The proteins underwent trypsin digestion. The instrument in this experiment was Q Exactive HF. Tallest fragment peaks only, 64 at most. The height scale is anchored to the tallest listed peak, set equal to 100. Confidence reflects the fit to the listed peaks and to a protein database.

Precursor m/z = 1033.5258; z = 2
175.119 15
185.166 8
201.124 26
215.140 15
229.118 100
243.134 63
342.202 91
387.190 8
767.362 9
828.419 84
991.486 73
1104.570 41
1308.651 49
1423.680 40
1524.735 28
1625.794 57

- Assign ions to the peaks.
  y1 +R 175.119 | y7 828.419 | y8 +Y 991.486 | y9 +L 1104.570 | y11 +GF 1308.651 | y12 +D 1423.680 | y13 +T 1524.735 | y14 +T 1625.794 | b2 +VE 229.118 | b3 +L 342.202 | a2 201.124 | int(EL-CO) 215.140 | int(EL) 243.134

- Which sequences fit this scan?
  VELVTTDGFLYPNAELER
Confidence: high

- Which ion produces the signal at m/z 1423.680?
  The m/z 1423.680 peak is y12, meaning the last 12 residues (DGFLYPNAELER), charge 1+.

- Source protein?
  Type I pantothenate kinase (coaA, A0ACD4B8N1, Microbacterium maritypicum), residues 125 to 142 (other genes whose proteins hold it: 1).

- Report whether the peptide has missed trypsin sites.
  It has none.